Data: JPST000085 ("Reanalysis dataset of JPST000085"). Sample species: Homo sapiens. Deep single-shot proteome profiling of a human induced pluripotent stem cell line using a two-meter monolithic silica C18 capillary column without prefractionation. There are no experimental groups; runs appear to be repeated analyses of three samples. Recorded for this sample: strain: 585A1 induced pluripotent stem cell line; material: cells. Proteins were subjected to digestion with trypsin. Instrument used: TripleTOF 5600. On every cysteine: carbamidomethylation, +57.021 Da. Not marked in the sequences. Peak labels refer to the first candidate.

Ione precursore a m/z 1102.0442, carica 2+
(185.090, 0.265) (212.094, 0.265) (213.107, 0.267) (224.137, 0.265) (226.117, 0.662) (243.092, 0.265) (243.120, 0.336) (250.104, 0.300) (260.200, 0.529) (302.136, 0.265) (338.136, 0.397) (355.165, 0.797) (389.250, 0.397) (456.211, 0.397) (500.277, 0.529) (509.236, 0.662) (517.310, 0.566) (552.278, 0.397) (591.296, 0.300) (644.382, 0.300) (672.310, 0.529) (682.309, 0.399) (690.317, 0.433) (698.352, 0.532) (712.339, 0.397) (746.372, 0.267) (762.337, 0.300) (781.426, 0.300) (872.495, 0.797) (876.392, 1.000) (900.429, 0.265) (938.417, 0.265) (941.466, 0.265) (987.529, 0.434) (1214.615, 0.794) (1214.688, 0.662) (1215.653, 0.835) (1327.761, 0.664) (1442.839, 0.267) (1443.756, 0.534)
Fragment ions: 260.200 (y2), 389.250 (y3), 517.310 (y4), 872.495 (y7), 987.529 (y8), 690.317 (b6), 876.392 (b8), 500.277 (y4-NH3), 509.236 (b5-H2O), 672.310 (b6-H2O), 355.165 (internal-PQE)
Peptide matches:
#1 APQETYADIGGLDNQIQEIK, 0.90
PTMs: none
Elemental formula: C95H151N25O35
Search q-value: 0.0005
Source protein: 26S proteasome regulatory subunit 4 (PSMC1, P62191)
Observed mass: 2202.074 Da
Stretches of unproven order: A1-Y6, A7-D8, I9-L12, N14-I16, I19-K20